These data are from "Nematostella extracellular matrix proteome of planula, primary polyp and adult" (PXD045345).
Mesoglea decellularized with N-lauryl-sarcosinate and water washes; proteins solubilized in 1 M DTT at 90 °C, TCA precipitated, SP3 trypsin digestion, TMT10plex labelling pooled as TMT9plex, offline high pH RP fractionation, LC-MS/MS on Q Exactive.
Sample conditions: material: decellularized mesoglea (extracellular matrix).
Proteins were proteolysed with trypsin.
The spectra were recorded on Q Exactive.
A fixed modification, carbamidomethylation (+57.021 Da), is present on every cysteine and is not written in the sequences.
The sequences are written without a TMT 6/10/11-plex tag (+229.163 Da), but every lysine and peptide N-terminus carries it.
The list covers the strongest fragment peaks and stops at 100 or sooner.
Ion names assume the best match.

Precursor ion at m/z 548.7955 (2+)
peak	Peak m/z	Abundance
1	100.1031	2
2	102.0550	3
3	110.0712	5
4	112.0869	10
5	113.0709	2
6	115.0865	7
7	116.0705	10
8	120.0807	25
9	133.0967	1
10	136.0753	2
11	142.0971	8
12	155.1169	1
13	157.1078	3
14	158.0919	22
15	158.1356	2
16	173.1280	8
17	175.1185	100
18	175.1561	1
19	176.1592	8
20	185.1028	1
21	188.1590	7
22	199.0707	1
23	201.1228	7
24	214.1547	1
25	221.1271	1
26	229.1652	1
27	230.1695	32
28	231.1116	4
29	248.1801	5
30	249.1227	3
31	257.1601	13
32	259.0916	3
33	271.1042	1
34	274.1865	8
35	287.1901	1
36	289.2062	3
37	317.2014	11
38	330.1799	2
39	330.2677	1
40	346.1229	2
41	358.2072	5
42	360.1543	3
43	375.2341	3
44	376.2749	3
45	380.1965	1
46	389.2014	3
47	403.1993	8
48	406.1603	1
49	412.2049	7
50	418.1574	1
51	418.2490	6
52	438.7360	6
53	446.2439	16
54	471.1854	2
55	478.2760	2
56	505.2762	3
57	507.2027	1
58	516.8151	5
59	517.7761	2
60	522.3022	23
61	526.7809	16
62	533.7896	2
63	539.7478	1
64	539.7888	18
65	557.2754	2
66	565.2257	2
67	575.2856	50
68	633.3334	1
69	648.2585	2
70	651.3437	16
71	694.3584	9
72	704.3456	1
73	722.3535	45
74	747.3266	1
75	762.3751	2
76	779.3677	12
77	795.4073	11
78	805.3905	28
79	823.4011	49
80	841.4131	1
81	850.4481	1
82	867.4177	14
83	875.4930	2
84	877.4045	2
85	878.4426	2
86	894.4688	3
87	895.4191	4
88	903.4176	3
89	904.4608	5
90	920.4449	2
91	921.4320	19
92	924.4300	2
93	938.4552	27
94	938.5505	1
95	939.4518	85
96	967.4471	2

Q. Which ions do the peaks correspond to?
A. [(175.1185, "y1+"), (274.1865, "y2+"), (375.2341, "y3+"), (522.3022, "y4+"), (651.3437, "y5+"), (317.2014, "b1+"), (446.2439, "b2+"), (575.2856, "b3+"), (722.3535, "b4+"), (823.4011, "b5+"), (157.1078, "y1-H2O+"), (158.0919, "y1-NH3+"), (257.1601, "y2-NH3+"), (358.2072, "y3-NH3+"), (505.2762, "y4-NH3+"), (633.3334, "y5-H2O+"), (762.3751, "y6-H2O+"), (557.2754, "b3-H2O+"), (704.3456, "b4-H2O+"), (805.3905, "b5-H2O+"), (904.4608, "b6-H2O+"), (289.2062, "a1+"), (418.2490, "a2+"), (694.3584, "a4+"), (795.4073, "a5+"), (539.7888, "precursor-H2O++"), (173.1280, "internal TV-CO"), (201.1228, "internal TV"), (221.1271, "internal FT-CO"), (231.1116, "internal FT-H2O"), (249.1227, "internal FT"), (259.0916, "internal EE"), (406.1603, "internal EEF"), (102.0550, "immonium E"), (112.0869, "immonium R-NH3"), (120.0807, "immonium F"), (230.1695, "tag ion")]

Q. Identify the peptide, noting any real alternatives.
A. {"SEEFTVR": "confident, 99%"}

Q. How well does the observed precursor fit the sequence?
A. By calculation the m/z is 548.7954, which means an error of +0.1 ppm.

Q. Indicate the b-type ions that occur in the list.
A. b1, b2, b3, b4 and b5.

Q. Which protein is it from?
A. Uncharacterized protein (NEMVEDRAFT_v1g206550, A7S478), residues 203 to 209; the same sequence is also encoded elsewhere (other genes: 1).